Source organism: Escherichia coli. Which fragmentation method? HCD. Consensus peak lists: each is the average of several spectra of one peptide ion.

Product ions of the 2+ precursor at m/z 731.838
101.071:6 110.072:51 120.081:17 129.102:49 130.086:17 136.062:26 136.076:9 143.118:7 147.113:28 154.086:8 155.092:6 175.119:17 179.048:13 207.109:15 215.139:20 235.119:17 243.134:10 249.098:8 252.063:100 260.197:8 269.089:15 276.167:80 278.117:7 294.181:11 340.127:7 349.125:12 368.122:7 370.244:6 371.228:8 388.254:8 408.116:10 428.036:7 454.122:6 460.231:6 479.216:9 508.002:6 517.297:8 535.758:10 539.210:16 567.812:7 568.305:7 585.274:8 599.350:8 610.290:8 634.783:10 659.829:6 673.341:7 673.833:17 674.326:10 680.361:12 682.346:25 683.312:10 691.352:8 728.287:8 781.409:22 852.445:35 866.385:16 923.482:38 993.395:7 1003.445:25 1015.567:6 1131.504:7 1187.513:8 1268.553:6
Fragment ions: 276.167 y2; 110.072 Imm-H; 1003.445 y9; 175.119 y1; 866.385 y8; 683.312 y12^2; 634.783 y11^2; 1187.513 b11; 585.274 y5; 1131.504 y10; 1268.553 y11; 101.071 Imm-Q; 460.231 b4
Peptide call: PPHQHGSHHGDTR
Conf.: secure
Chemical formula: C60H87N25O19
Calculated mass: 1461.6610 Da
Bond coverage: 8 of 12